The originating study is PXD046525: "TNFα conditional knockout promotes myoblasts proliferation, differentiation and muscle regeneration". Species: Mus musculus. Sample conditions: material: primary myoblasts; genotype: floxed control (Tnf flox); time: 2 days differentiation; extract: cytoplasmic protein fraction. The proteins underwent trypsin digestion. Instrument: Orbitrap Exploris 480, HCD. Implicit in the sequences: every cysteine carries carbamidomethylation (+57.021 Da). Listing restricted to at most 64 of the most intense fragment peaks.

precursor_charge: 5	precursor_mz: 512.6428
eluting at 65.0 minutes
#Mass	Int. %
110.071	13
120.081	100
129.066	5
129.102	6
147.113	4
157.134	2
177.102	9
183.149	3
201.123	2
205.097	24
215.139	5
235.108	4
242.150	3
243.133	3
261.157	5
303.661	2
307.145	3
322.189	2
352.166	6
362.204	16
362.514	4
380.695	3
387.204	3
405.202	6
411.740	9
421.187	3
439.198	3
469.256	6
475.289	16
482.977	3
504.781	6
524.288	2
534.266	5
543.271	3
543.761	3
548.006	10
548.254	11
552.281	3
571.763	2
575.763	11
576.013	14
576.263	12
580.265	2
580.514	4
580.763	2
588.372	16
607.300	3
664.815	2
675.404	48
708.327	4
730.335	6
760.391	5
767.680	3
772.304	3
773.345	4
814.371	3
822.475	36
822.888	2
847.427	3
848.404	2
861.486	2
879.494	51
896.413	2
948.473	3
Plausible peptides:
- GALEGGFHFDLSDGAHTSPGHFFR [near certain, 99%]
Mods: none
Precursor mass error: +1.9 ppm
Share of listed intensity explained: 32%
Bonds covered: 13 of 23
Protein: Chondroitin sulfate proteoglycan 4 (Cspg4, Q8VHY0)
Residues: 1555-1578
Measured neutral mass: 2558.178 Da
Identified fragments: 110.071 = H immonium, 120.081 = F immonium, 129.066 = b2, 242.150 = b3, 303.661 = y4++, 322.189 = y2, 362.514 = y9+++, 380.695 = y6++, 405.202 = y11+++, 469.256 = y3, 534.266 = y9-H2O++, 543.271 = y9++, 607.300 = y11++, 664.815 = y12++, 708.327 = y13++, 730.335 = y20+++, 760.391 = y6, 773.345 = y21+++, 847.427 = y7, 948.473 = y8